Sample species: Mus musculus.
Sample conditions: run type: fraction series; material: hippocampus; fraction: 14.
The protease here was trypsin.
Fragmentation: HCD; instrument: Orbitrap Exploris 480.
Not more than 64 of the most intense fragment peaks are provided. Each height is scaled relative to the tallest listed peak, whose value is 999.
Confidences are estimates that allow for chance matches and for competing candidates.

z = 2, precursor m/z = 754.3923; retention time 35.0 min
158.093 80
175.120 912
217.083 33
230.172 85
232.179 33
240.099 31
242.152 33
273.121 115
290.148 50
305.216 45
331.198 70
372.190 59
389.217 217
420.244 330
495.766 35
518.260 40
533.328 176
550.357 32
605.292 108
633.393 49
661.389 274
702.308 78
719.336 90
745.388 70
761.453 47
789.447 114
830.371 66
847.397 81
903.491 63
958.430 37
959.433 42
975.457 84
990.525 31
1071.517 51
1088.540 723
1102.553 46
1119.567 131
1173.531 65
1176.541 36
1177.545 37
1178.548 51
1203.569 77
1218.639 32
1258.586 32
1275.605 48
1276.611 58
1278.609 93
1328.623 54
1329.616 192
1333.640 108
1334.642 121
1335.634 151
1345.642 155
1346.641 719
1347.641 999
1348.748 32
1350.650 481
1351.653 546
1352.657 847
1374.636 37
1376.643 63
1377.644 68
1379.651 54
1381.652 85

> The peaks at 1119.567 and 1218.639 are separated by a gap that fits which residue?
The distance between the peaks is 99.072, which fits the residue mass of valine (V), 99.068.

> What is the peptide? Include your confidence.
(tmtpro)-DLQQNSEVDR - 99%

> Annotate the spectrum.
y1: 175.120
y2: 290.148
y3: 389.217
y4: 518.260
y5: 605.292
y6: 719.336
y7: 847.397
y8: 975.457
y9: 1088.540
b1: 420.244
b2: 533.328
b3: 661.389
b4: 789.447
b5: 903.491
b6: 990.525
b7: 1119.567
b8: 1218.639
y1-NH3: 158.093
y2-NH3: 273.121
y3-NH3: 372.190
y6-NH3: 702.308
y7-NH3: 830.371
y8-NH3: 958.430
y9-NH3: 1071.517
a3: 633.393
a4: 761.453
precursor-H2O²⁺: 745.388
SE internal: 217.083
LQ internal: 242.152
tag ion: 305.216
y8-NH3 13C: 959.433